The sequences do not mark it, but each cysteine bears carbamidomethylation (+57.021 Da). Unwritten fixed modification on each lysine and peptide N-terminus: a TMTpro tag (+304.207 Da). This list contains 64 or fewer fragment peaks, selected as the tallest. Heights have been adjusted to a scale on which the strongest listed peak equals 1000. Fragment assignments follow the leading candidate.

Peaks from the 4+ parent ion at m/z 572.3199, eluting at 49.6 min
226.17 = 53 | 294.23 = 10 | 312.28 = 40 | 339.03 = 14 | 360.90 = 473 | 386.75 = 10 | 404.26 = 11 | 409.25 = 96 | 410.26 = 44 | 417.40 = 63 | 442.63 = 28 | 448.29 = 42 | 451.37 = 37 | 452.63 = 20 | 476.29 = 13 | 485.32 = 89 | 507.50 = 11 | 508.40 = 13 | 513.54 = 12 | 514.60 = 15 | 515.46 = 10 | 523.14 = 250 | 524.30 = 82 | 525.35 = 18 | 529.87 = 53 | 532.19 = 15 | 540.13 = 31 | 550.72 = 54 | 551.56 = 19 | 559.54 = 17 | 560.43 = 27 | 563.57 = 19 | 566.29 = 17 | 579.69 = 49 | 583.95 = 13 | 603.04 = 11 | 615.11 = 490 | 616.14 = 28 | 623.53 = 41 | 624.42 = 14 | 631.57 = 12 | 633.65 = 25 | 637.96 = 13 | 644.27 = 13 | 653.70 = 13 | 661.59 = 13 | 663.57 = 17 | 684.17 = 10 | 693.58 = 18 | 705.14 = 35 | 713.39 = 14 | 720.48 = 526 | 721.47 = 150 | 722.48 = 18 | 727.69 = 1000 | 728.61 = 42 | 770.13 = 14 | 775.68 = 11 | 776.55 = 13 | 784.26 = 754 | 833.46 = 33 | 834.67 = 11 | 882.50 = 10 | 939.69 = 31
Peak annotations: 409.25 -> y3 +PHR | 623.53 -> y5 +VD | 720.48 -> y6 +P | 360.90 -> y6++ | 833.46 -> y7 +L | 417.40 -> y7++ | 529.87 -> y9++ +PQ | 615.11 -> b8++ | 727.69 -> b10++ +PQ | 784.26 -> b11++ +L | 939.69 -> b14++ +PVD | 624.42 -> y5 M+1 | 721.47 -> y6 M+1
Peptide candidates:
* RGPVWQEAPQLPVDPHR - 99%
Modifications: only the fixed ones | Precursor error: +6.6 ppm | Bonds covered: 5 of 16

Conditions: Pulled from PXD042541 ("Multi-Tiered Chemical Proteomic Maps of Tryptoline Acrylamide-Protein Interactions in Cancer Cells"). Biological source: Homo sapiens. Experimental condition: strain: Ramos; material: cells. enzyme=trypsin. The spectra were recorded with CID fragmentation. MS2 resolution: low (0.5 m/z tolerance).